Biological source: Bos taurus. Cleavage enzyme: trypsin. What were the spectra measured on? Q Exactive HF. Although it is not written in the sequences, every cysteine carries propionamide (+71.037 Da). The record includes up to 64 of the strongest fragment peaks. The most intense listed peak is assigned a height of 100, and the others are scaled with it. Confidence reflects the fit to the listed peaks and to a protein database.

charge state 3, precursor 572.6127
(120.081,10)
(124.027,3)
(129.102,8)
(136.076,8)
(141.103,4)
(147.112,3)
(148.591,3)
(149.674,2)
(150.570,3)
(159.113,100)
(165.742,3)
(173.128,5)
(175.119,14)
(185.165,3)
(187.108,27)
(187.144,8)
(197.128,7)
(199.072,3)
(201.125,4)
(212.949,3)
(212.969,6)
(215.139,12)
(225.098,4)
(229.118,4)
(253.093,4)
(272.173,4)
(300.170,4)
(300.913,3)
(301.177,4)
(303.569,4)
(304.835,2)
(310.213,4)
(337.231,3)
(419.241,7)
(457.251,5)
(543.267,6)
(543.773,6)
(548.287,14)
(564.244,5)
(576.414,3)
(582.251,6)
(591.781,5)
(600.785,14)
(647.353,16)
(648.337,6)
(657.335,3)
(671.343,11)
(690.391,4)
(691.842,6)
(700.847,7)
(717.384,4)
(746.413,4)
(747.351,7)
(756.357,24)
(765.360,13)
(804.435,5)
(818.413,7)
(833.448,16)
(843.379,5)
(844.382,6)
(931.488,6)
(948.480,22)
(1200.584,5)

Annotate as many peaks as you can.
175.119: y1, 419.241: y3, 548.287: y4, 647.353: y5, 746.413: y6, 833.448: y7, 948.480: y8, 543.267: y9 2+, 1200.584: y10, 600.785: y10 2+, 657.335: y11 2+, 700.847: y12 2+, 765.360: y13 2+, 187.108: b2, 591.781: y10-H2O 2+, 648.337: y11-H2O 2+, 691.842: y12-H2O 2+, 756.357: y13-H2O 2+, 159.113: a2, 173.128: int. SL-CO, 201.125: int. SL, 225.098: int. DH-CO, 229.118: int. VE, 253.093: int. DH, 543.773: y9 2+ isotope

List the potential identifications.
SVESLDHDSVVEMIR 99%

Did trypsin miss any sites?
Missed sites: 0.